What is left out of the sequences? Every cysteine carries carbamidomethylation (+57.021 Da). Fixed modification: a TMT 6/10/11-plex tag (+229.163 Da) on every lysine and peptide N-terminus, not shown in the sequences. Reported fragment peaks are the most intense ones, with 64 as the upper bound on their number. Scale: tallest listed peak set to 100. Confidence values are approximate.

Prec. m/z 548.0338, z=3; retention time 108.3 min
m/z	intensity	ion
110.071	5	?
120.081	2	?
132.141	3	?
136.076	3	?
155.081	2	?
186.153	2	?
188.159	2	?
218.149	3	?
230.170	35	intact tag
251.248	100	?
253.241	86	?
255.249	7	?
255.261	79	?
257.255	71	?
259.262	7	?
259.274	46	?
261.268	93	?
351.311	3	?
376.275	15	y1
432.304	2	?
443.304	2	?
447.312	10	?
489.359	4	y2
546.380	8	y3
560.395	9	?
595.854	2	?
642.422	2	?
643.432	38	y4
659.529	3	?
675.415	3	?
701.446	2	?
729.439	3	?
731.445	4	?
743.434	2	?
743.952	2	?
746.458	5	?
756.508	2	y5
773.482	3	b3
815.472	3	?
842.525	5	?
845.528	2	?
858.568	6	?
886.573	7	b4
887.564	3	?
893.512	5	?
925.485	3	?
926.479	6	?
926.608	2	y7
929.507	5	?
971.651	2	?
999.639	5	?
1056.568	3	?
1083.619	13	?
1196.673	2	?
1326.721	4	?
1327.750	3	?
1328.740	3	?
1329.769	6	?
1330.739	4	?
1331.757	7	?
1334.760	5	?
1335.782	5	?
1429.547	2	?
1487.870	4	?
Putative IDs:
1) EKGIIPGIK (90%)
Calculated mass: 1641.0798 Da
Error: -0.1 ppm
Bonds covered: 7 of 8
Protein match: fructose-bisphosphate aldolase (G5D8W3)
Position in protein: 41-49
Organism: Mytilus galloprovincialis
Residues whose order the peaks leave open: E1-K2

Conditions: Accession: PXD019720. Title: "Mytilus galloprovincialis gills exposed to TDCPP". Sample from Mytilus galloprovincialis. The sample: run type: fraction series; material: gills; mixed conditions: control, solvent control (acetone) and TDCPP 10 µg/L at 7 and 28 days; extract: high pH reversed-phase peptide fraction; fraction: fraction 7. The proteins were cleaved with trypsin. Acquired on LTQ Orbitrap Elite.